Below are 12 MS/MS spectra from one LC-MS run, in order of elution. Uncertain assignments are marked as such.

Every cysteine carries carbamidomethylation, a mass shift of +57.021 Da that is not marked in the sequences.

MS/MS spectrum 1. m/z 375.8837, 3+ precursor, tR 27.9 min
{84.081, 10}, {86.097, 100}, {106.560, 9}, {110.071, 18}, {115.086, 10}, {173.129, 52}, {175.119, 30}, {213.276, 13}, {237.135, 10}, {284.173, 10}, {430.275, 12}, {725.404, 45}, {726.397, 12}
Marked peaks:
| m/z | ion |
|---|---|
| 175.119 | y1 |
| 430.275 | y4 |
| 284.173 | y5++ |
| 725.404 | y7 |
| 173.129 | a2 |
| 86.097 | immonium L/I |
| 110.071 | immonium H |
Candidate sequences:
* LSTVSAHAALR (prob. 0.90)
Error: -0.8 ppm

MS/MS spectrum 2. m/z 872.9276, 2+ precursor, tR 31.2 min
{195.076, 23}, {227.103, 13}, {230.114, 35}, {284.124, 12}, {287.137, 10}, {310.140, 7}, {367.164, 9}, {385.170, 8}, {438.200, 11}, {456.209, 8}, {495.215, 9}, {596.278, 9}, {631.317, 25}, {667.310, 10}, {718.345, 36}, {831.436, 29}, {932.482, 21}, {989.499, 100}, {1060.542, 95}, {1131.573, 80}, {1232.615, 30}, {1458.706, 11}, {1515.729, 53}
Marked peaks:
| m/z | ion |
|---|---|
| 631.317 | y6 |
| 718.345 | y7 |
| 831.436 | y8 |
| 932.482 | y9 |
| 989.499 | y10 |
| 1060.542 | y11 |
| 1131.573 | y12 |
| 1232.615 | y13 |
| 1458.706 | y15 |
| 1515.729 | y16 |
| 230.114 | b2 |
| 287.137 | b3 |
| 367.164 | b4-NH3 |
| 495.215 | b5-H2O |
| 596.278 | b6-H2O |
| 667.310 | b7-H2O |
| 227.103 | internal PE |
| 284.124 | internal GPE |
| 385.170 | internal GPET |
Candidate sequences:
* TQGPETAAGTLSGGNQQK (prob. 0.99)
Error: +1.1 ppm

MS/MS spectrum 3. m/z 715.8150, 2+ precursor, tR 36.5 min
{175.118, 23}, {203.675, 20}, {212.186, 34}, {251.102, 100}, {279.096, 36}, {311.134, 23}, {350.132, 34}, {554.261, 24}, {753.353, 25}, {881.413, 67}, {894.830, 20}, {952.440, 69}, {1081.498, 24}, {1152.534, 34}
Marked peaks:
| m/z | ion |
|---|---|
| 175.118 | y1 |
| 554.261 | y4 |
| 753.353 | y6 |
| 881.413 | y7 |
| 952.440 | y8 |
| 1081.498 | y9 |
| 1152.534 | y10 |
| 279.096 | b2 |
| 350.132 | b3 |
| 251.102 | a2 |
Candidate sequences:
* DYAEAQAQESYR (prob. 0.99)
Error: +3.1 ppm

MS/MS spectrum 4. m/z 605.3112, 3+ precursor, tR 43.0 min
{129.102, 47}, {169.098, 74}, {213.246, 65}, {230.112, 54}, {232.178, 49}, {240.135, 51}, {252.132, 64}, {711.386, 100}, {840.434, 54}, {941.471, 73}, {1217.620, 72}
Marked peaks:
| m/z | ion |
|---|---|
| 711.386 | y6 |
| 840.434 | y7 |
| 941.471 | y8 |
| 1217.620 | y10 |
| 230.112 | b3 |
| 129.102 | y1-H2O |
| 169.098 | internal PA |
| 240.135 | internal PAA |
Candidate sequences:
* AGTPAAQYLTEHGVDRK (prob. 0.90)
Error: -0.0 ppm

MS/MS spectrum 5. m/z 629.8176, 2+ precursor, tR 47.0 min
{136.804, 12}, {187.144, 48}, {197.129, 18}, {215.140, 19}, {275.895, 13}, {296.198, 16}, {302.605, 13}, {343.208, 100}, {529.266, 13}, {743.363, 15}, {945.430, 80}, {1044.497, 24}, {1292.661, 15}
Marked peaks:
| m/z | ion |
|---|---|
| 343.208 | y3 |
| 529.266 | y5 |
| 743.363 | y7 |
| 945.430 | y9 |
| 1044.497 | y10 |
| 215.140 | b2 |
| 197.129 | b2-H2O |
| 296.198 | b3-H2O |
| 187.144 | a2 |
Candidate sequences:
* ITVSDDVADPAR (prob. 0.90)
Error: +0.4 ppm

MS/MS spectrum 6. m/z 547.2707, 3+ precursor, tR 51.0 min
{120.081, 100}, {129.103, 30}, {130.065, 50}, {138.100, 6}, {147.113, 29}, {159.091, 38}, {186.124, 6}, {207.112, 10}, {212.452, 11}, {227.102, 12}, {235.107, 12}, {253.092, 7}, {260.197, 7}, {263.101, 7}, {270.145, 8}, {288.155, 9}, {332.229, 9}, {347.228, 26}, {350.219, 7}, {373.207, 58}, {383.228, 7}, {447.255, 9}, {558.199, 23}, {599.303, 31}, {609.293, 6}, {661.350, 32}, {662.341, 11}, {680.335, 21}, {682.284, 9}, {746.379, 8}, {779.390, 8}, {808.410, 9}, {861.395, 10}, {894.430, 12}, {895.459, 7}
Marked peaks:
| m/z | ion |
|---|---|
| 147.113 | y1 |
| 373.207 | y3 |
| 599.303 | y5 |
| 746.379 | y6 |
| 861.395 | y7 |
| 350.219 | b3 |
| 609.293 | b6 |
| 680.335 | b7 |
| 779.390 | b8 |
| 894.430 | b9 |
| 129.103 | y1-H2O |
| 227.102 | internal PE |
| 235.107 | internal DF-CO |
| 253.092 | internal HD |
| 263.101 | internal DF |
| 120.081 | immonium F |
Candidate sequences:
* LVHDGSAVDFPEPEK (prob. 0.99)
Error: +0.8 ppm
Probable co-eluting peptide: HM[Oxidation]GTDWSFDVDGKK (3+, m/z 546.91): y3 332.229, y4 447.255, b5 558.199, y6 661.350

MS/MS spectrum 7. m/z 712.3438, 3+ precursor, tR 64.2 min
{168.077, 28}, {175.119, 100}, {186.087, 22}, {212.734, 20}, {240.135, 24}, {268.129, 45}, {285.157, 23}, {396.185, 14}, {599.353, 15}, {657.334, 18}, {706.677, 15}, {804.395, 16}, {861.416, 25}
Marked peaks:
| m/z | ion |
|---|---|
| 175.119 | y1 |
| 599.353 | y5 |
| 657.334 | y11++ |
| 804.395 | y13++ |
| 861.416 | y14++ |
| 186.087 | b2 |
| 285.157 | b3 |
| 168.077 | b2-H2O |
| 268.129 | b3-NH3 |
| 396.185 | b4-H2O |
| 706.677 | parent-NH3+++ |
Candidate sequences:
* QGVENMYESDQVRPVLDR (prob. 0.90)
Error: -0.8 ppm

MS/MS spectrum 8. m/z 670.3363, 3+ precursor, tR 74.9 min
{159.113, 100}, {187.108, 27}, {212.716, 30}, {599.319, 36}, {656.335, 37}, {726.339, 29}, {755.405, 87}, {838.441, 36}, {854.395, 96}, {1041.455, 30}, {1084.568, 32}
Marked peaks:
| m/z | ion |
|---|---|
| 726.339 | y6 |
| 854.395 | y8 |
| 599.319 | b5 |
| 656.335 | b6 |
| 755.405 | b7 |
| 1084.568 | b10 |
| 838.441 | b8-H2O |
Candidate sequences:
* RVDLDGVTIDAGAESYATR (prob. 0.90)
Error: +0.5 ppm

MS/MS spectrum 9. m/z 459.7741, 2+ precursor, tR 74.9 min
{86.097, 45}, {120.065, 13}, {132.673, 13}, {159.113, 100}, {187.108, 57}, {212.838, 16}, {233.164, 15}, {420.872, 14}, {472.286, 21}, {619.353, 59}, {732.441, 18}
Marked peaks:
| m/z | ion |
|---|---|
| 472.286 | y4 |
| 619.353 | y5 |
| 732.441 | y6 |
| 187.108 | b2 |
| 159.113 | a2 |
| 86.097 | immonium L/I |
Candidate sequences:
* SVLFSPLR (prob. 0.90)
Error: +0.2 ppm

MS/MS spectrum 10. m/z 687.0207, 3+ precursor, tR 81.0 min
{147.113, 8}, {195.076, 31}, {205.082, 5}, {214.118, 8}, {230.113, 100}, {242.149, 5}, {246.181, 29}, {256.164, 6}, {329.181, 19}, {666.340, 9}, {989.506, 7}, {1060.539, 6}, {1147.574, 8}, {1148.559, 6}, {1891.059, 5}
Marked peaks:
| m/z | ion |
|---|---|
| 147.113 | y1 |
| 246.181 | y2 |
| 666.340 | y6 |
| 989.506 | y9 |
| 1060.539 | y10 |
| 1147.574 | y11 |
| 230.113 | b2 |
| 329.181 | b3 |
| 214.118 | internal AAA |
| 242.149 | internal VAA |
| 256.164 | internal AAL |
Candidate sequences:
* TQVAAALEQSASHVSFADVK (prob. 0.90)
Error: +1.0 ppm

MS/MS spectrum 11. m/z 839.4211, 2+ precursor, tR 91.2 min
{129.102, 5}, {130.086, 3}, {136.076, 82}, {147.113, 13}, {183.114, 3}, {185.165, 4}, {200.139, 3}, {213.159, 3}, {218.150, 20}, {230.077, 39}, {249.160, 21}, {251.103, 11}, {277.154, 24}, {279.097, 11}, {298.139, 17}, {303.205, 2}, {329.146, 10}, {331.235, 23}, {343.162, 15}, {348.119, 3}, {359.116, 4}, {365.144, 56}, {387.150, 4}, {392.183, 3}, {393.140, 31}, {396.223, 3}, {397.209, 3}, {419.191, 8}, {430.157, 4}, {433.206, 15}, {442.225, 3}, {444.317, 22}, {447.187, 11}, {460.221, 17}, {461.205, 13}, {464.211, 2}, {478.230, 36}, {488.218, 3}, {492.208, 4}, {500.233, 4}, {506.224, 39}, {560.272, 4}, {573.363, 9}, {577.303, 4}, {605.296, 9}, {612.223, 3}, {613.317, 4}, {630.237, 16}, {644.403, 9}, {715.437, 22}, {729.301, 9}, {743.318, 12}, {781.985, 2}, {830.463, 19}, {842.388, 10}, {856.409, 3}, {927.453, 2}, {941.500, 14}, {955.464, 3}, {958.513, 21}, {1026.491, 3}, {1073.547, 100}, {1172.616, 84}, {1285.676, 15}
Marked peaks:
| m/z | ion |
|---|---|
| 147.113 | y1 |
| 218.150 | y2 |
| 331.235 | y3 |
| 444.317 | y4 |
| 573.363 | y5 |
| 644.403 | y6 |
| 715.437 | y7 |
| 830.463 | y8 |
| 958.513 | y9 |
| 1073.547 | y10 |
| 1172.616 | y11 |
| 230.077 | b3 |
| 393.140 | b4 |
| 506.224 | b5 |
| 605.296 | b6 |
| 129.102 | y1-H2O |
| 130.086 | y1-NH3 |
| 200.139 | y2-H2O |
| 941.500 | y9-NH3 |
| 488.218 | b5-H2O |
| 365.144 | a4 |
| 478.230 | a5 |
| 577.303 | a6 |
| 185.165 | internal LV-CO |
| 213.159 | internal LV |
| 249.160 | internal YL-CO |
| 251.103 | internal DY-CO |
| 277.154 | internal YL |
| 279.097 | internal DY |
| 343.162 | internal VDQ |
| 387.150 | internal DAAE |
| 392.183 | internal DYL |
| 430.157 | internal DQDA |
| 136.076 | immonium Y |
Candidate sequences:
* GGDYLVDQDAAEILAK (prob. 0.99)
Error: +1.1 ppm

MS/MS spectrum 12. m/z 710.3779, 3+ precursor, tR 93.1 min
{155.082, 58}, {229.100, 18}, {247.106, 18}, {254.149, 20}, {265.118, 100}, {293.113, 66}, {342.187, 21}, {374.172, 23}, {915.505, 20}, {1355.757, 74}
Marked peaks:
| m/z | ion |
|---|---|
| 915.505 | y8 |
| 1355.757 | y12 |
| 293.113 | b2 |
| 374.172 | b3-H2O |
| 265.118 | a2 |
| 155.082 | internal PG |
| 229.100 | internal PM |
| 254.149 | internal PGV |
| 342.187 | internal PML |
Candidate sequences:
* EYVEPGVPMLVLETAKPEK (prob. 0.60)

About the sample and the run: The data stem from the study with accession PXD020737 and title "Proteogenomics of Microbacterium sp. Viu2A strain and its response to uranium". Source organism: Microbacterium sp. Recorded for this sample: strain: Viu2A. Digested with trypsin. Note that the instrument was Q Exactive HF.